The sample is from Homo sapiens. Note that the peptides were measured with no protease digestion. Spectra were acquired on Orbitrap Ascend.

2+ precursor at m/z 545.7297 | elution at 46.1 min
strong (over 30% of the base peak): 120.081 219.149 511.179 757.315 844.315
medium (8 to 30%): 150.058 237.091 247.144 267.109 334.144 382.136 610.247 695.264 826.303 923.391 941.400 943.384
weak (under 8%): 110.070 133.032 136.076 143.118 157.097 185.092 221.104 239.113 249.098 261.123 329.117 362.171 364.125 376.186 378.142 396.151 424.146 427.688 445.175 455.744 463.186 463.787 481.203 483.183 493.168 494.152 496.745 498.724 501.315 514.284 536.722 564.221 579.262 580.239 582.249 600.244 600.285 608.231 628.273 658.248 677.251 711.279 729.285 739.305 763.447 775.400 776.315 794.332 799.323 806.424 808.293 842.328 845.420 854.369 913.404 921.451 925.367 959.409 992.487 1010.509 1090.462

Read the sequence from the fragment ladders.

Precursor (2+) at m/z 545.7297: neutral mass 1089.445 Da.

y series, reading in from the C-terminus, initial value water plus a proton (19.018):
y1 150.058: +131.040 = M
y2 237.091: +87.033 = S
y3 334.144: +97.053 = P
y4 463.186: +129.042 = E
y5 600.244: +137.058 = H
y6 729.285: +129.041 = E
y7 844.315: +115.030 = D
y8 943.384: +99.069 = V
MH+ minus the last y ion: 147.07 = F

b ions, from the N-terminus, starting at a proton (1.007):
b2 247.144: +246.137 = possibly F + V
b3 362.171: +115.027 = D
b5 628.273: +266.102 = possibly E + H
b6 757.315: +129.042 = E
b7 854.369: +97.054 = P
b8 941.400: +87.031 = S
MH+ - H2O - last b ion: 131.04 = M

The matching sequence is FVDEHEPSM, which has a calculated mass of 1089.444 Da.

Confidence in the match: high, 99%
Fragment matches: 150.058 y1, 237.091 y2, 334.144 y3, 463.186 y4, 600.244 y5, 729.285 y6, 844.315 y7, 943.384 y8, 247.144 b2, 362.171 b3, 628.273 b5, 757.315 b6, 854.369 b7, 427.688 b7^2, 941.400 b8, 445.175 y4-18, 711.279 y6-18, 826.303 y7-18, 925.367 y8-18, 739.305 b6-18, 923.391 b8-18, 219.149 a2, 913.404 a8, 536.722 p-18^2, 157.097 internal PS-28, 185.092 internal PS, 239.113 internal EH-28, 249.098 internal EH-18, 267.109 internal EH, 364.125 internal DEH-18, 378.142 internal EHE-18, 382.136 internal DEH, 396.151 internal EHE, 481.203 internal VDEH, 511.179 internal DEHE, 110.070 imm(H), 120.081 imm(F)
Probably mixed in: VADKVHLM(ox)Y, 2+, precursor 546.28. Ions: 329.117 y2, 579.262 y4, 763.447 b7, 806.424 y6, 921.451 y7, 992.487 y8